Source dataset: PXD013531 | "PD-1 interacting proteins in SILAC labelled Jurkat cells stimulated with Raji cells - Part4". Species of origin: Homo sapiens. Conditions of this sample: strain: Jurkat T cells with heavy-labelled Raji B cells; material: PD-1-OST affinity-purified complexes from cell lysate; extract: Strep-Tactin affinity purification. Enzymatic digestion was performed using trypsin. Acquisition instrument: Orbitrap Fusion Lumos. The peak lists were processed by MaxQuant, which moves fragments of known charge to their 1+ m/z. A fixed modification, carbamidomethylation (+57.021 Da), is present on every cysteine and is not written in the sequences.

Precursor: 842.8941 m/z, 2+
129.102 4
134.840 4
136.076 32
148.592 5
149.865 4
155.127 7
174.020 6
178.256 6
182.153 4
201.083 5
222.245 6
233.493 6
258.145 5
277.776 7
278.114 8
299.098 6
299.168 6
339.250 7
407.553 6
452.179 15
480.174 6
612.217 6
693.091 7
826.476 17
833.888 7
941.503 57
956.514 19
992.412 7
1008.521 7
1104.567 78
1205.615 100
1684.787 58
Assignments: y1 +K[+8.0142] 155.127, y3 +AI 339.250, y8 826.476, y9 +D 941.503, y10 +Y 1104.567, y11 +T 1205.615, b5 480.174, b4-H2O 299.098, a5 452.179, p-H2O++ 833.888, p 1684.787, int. GGY 278.114, immonium Y 136.076
Suggested sequence: SDGGYTYDTSDLAAIK[+8.0142]
P(correct): 90%
Runners-up: none
Mods: a heavy SILAC label on K16; Calculated mass: 1683.7719 Da; Error: +1.0 ppm; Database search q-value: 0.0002; Measured neutral mass: 1683.774 Da